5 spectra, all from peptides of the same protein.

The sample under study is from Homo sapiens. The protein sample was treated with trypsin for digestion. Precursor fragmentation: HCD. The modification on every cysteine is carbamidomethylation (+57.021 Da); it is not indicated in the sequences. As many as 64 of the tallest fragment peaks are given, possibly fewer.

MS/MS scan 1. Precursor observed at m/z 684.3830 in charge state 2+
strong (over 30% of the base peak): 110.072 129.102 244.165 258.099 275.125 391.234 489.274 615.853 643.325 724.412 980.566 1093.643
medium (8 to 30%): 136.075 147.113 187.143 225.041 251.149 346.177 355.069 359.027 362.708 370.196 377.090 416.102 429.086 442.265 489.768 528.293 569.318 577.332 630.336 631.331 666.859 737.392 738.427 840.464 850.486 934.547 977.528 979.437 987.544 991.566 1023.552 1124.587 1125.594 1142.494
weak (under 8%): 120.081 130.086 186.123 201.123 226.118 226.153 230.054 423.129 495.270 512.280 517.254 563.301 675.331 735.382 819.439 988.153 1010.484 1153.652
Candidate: HHLQ[Deamidated]IPIHFPK (99%)
Ions assigned: 110.072 imm H, 120.081 imm F, 129.102 y1-H2O, 130.086 y1-NH3, 147.113 y1, 226.153 y2-H2O, 244.165 y2, 251.149 int(HL), 275.125 b2, 370.196 b3-H2O, 391.234 y3, 489.274 b8++, 495.270 int(PIHF), 517.254 b4, 528.293 y4, 615.853 y10++, 630.336 b5, 738.427 y6, 840.464 b7, 977.528 b8, 980.566 y8, 1093.643 y9, 1124.587 b9

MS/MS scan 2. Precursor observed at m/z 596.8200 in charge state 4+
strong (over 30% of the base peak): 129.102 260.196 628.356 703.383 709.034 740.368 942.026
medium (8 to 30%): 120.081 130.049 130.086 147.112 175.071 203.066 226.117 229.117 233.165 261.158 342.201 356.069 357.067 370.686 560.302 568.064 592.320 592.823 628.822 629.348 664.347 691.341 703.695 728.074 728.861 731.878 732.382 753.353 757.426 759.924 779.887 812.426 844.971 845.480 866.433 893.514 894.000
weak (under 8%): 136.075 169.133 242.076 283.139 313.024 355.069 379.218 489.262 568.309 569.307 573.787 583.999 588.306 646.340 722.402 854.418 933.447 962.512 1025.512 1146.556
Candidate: DSGNKPPGLLPRKGLYMANDLK (90%)
Ions assigned: 129.102 y1-H2O, 130.086 y1-NH3, 136.075 imm Y, 147.112 y1, 175.071 a2, 203.066 b2, 229.117 int(DL), 242.076 b3-H2O, 260.196 y2, 489.262 y4, 560.302 y5, 568.064 y21++++, 568.309 y21++++ isotope, 592.320 precursor-H2O++++, 628.356 y17+++, 646.340 y11-NH3++, 691.341 y6, 703.383 y12++, 709.034 b20+++, 728.074 y20+++, 753.353 b8, 757.426 b15-NH3++, 759.924 y13++, 844.971 y15++, 845.480 y15++ isotope, 866.433 b9, 942.026 y17++

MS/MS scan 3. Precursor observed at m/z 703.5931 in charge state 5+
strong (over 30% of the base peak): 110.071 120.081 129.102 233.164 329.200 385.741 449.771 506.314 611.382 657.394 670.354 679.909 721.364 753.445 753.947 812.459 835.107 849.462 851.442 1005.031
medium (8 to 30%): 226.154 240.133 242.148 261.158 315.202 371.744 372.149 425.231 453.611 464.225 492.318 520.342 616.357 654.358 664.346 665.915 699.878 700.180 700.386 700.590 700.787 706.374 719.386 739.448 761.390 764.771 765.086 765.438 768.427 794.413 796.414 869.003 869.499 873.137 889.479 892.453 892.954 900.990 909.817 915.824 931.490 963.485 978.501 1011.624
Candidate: LLRHHLQIPIHFPKDFLSVMLEKGSLSAMR (99%)
Ions assigned: 110.071 imm H, 120.081 imm F, 226.154 int(PK), 233.164 int(FL-CO), 242.148 int(LQ), 261.158 int(FL), 329.200 b5++, 385.741 b6++, 425.231 y8++, 449.771 b7++, 453.611 b11+++, 464.225 y4, 506.314 b8++, 520.342 b4, 611.382 b10++, 657.394 b5, 664.346 y6, 670.354 y18+++, 679.909 b11++, 700.180 precursor-NH3^5, 700.386 precursor-NH3^5 isotope, 700.590 precursor-NH3^5 2nd isotope, 700.787 precursor-NH3^5 3rd isotope, 719.386 y19+++, 721.364 y7, 753.445 b12++, 753.947 b12++ isotope, 764.771 b19+++, 835.107 y22+++, 849.462 y8, 892.453 y16++, 892.954 y16++ isotope, 978.501 y9, 1005.031 y18++, 1011.624 b8

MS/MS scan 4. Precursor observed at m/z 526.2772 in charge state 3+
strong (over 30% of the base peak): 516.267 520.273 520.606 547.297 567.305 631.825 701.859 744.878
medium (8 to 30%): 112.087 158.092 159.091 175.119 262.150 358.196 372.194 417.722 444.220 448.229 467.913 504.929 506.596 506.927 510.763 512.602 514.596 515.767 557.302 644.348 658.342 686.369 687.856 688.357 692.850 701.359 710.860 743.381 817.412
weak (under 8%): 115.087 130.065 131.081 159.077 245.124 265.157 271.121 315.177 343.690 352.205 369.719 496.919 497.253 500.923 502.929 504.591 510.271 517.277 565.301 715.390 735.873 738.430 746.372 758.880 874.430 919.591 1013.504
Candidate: ASRELWMRVWSR (99%)
Ions assigned: 112.087 imm R-NH3, 131.081 a2, 158.092 b3++, 159.077 b2, 159.091 imm W, 175.119 y1, 245.124 y2-NH3, 262.150 y2, 315.177 b3, 343.690 y5-NH3++, 352.205 y5++, 372.194 b6++, 417.722 y6++, 444.220 b4, 448.229 y3, 510.763 y7++, 515.767 b8++, 520.273 precursor-H2O+++, 520.606 precursor-NH3+++, 547.297 y4, 557.302 b5, 565.301 b9++, 567.305 y8++, 631.825 y9++, 658.342 b10++, 686.369 y5-NH3, 692.850 b11-H2O++, 701.359 y10-NH3++, 701.859 b11++, 715.390 a6, 743.381 b6, 744.878 y11-NH3++, 817.412 y6-NH3, 874.430 b7, 1013.504 b8-NH3

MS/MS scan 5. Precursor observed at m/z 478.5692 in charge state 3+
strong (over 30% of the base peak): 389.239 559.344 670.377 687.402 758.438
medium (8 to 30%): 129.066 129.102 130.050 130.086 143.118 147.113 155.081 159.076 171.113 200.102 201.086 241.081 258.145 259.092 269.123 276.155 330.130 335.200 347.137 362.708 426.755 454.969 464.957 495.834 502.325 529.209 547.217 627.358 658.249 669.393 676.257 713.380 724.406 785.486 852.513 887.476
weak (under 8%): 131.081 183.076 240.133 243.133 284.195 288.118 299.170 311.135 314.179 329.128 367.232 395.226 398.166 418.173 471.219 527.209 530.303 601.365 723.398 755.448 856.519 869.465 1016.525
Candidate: AGMSAEQ[Deamidated]AQGLLEK (99%)
Ions assigned: 129.066 b2, 129.102 y1-H2O, 130.086 y1-NH3, 131.081 int(SA-CO), 143.118 int(GL-CO), 147.113 y1, 159.076 int(SA), 171.113 int(GL), 183.076 int(AE-H2O), 200.102 int(AQ), 201.086 int(AE), 241.081 int(EQ[Deamidated]-H2O), 243.133 int(LE), 258.145 y2-H2O, 259.092 int(EQ[Deamidated]), 276.155 y2, 284.195 int(GLL), 288.118 int(SAE), 299.170 int(QGL), 329.128 b4-H2O, 330.130 int(AEQ[Deamidated]), 335.200 y6-H2O++, 347.137 b4, 389.239 y3, 418.173 b5, 502.325 y4, 529.209 b6-H2O, 547.217 b6, 559.344 y5, 658.249 b7-H2O, 669.393 y6-H2O, 670.377 y6-NH3, 676.257 b7, 687.402 y6, 758.438 y7, 869.465 y8-H2O, 887.476 y8, 1016.525 y9

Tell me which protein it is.
Glutathione S-transferase kappa 1 (GSTK1, Q9Y2Q3).

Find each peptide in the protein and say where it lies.
DSGNKPPGLLPRKGLYMANDLK (50-71), LLRHHLQIPIHFPKDFLSVMLEKGSLSAMR (72-101), HHLQIPIHFPK (75-85), ASRELWMRVWSR (117-128), AGMSAEQAQGLLEK (145-158).

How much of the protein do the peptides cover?
Residue count: 78 covered of 226 total (35%).